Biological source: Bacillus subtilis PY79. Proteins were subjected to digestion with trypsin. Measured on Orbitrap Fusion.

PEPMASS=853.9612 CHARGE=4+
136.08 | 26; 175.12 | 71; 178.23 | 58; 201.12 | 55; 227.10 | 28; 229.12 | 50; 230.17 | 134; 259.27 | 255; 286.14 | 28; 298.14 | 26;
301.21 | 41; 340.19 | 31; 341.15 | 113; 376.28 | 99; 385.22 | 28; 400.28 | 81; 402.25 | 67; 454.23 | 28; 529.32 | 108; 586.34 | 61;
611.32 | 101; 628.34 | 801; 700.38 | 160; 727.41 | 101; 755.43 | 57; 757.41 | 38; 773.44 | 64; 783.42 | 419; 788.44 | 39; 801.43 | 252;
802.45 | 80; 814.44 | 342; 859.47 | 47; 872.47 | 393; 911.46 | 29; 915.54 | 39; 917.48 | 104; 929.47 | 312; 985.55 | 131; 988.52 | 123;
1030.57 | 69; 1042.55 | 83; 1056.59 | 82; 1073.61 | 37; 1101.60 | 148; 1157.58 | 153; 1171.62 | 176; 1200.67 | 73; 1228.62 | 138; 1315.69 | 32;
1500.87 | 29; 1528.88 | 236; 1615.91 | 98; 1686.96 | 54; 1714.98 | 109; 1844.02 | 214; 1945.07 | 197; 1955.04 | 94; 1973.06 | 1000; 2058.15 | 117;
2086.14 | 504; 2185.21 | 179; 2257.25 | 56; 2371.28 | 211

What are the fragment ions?
1973.06: b15, 628.34: y5, 2086.14: b16, 783.42: b6-H2O, 872.47: b7, 814.44: y7, 929.47: y8, 801.43: b6, 1528.88: b11, 1844.02: b14, 2371.28: b19, 1945.07: a15, 2185.21: b17, 1171.62: b10, 700.38: b5, 1157.58: y10, 1228.62: y11, 230.17: whole tag, 985.55: b8, 2058.15: a16, 341.15: int. PEN, 1714.98: b13, 529.32: b3, 611.32: y5-NH3, 727.41: y6, 1615.91: b12, 1955.04: b15-H2O, 1042.55: y9, 1056.59: b9, 400.28: b2, 175.12: y1, 402.25: y3, 773.44: a6, 586.34: b4, 201.12: int. VE-CO, 229.12: int. VE, 301.21: b1, 1500.87: a11, 911.46: y8-H2O, 286.14: int. VEG, 227.10: int. PE, 454.23: int. PENI, 385.22: y3-NH3

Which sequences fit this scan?
[TMT6plex]-AVEGNTALAN[Deamidated]K[TMT6plex]SVEELVADLN[Deamidated]SVPENIR
Assignment confidence: 99%